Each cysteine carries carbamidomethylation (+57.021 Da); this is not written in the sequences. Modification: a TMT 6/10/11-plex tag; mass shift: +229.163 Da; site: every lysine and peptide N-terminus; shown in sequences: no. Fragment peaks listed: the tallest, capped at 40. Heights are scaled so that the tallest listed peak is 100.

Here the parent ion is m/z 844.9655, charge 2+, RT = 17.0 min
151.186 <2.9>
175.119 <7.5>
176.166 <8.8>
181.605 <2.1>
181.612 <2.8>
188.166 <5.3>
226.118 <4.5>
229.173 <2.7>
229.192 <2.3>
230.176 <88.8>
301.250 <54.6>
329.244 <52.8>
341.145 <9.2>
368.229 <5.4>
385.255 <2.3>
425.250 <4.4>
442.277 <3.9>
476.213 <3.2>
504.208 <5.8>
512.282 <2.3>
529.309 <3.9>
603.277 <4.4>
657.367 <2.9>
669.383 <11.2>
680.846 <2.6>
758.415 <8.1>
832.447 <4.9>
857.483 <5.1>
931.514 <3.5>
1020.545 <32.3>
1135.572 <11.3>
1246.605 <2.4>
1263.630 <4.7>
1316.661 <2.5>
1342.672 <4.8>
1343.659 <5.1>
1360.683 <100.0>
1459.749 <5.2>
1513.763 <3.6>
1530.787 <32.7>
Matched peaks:
175.12 y1
385.26 y3
442.28 y4
529.31 y5
657.37 y6
758.42 y7
857.48 y8
1020.55 y9
1135.57 y10
1263.63 y11
1360.68 y12
680.85 y12^2+
669.38 b4
832.45 b5
931.51 b6
368.23 y3-17
425.25 y4-17
512.28 y5-17
1246.61 y11-17
1342.67 y12-18
1343.66 y12-17
226.12 internal PQ
341.15 internal PQD
504.21 internal PQDY
603.28 internal PQDYV
Shortlist: {"VPQDYVTQSGPLR": "99%"}
Formula: C72[13C]4H122N19[15N]O23 | Calculated monoisotopic mass: 1687.9096 Da | Mass error: +4.0 ppm | Backbone bonds with an ion: 11 of 12 | From protein: Uncharacterized protein YiaF (yiaF, P0ADK2) | Position in protein: 100-112 | Neutral mass: 1687.916 Da | Residues the ladder does not order: P11-L12

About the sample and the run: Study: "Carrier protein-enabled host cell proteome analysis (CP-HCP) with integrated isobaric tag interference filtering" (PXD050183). This sample is of Escherichia coli origin. The sample: strain: DH5-alpha; material: cell lysate digest; medium: LB broth. For digestion, trypsin was used. Acquired on Orbitrap Fusion with HCD.